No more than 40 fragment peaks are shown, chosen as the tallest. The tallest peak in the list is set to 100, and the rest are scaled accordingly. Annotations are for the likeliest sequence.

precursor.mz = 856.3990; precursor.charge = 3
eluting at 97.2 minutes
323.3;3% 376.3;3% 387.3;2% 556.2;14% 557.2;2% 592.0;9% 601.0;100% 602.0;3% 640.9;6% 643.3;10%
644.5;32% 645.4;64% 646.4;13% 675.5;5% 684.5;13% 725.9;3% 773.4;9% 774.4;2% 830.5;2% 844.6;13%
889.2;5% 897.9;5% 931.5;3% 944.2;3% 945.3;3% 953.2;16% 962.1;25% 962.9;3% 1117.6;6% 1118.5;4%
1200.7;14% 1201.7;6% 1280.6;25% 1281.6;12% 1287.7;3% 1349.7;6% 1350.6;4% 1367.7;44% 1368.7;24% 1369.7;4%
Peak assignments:
376.3: y(1) +K[TMT6plex]
645.4: y(4) +PGD
323.3: y(4)++
773.4: y(5) +Q
387.3: y(5)++
844.6: y(6) +A
931.5: y(7) +S
1200.7: y(10) +PN[Deamidated]G
601.0: y(10)++
1287.7: y(11) +S
644.5: y(11)++
725.9: y(12)++ +Y
830.5: b(5)
1117.6: b(8) +DGD
1280.6: b(9) +Y
1367.7: b(10) +S
897.9: b(15)++
962.1: b(16)++ +Q
592.0: y(10)-H2O++
1349.7: b(10)-H2O
675.5: b(10)-H2O++
889.2: b(15)-H2O++
953.2: b(16)-H2O++
684.5: b(10)++ or b(4)-NH3
646.4: y(4) isotope
1118.5: b(8) isotope
1201.7: y(10) isotope
1281.6: b(9) isotope
1368.7: b(10) isotope
Leading candidate: [TMT6plex]-QQSQEDGDYSPN[Deamidated]GSAQPGDK[TMT6plex]
P(correct): 90%
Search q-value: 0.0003
Measured neutral mass: 2566.175 Da
Order not shown by the fragments: Q1-E5, D6-D8, P11-G13, P17-D19

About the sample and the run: The biological source of the sample is Rattus norvegicus. Experimental condition: strain: Han Wistar (RjHan:WI); time: 12 weeks on diet; diet: CDAA and CSAA animals mixed in one TMT plex. Protein digestion was performed with trypsin. Fragmentation was carried out by CID, with Orbitrap Fusion Lumos as the instrument. Expect fragment mass errors of up to 0.5 m/z.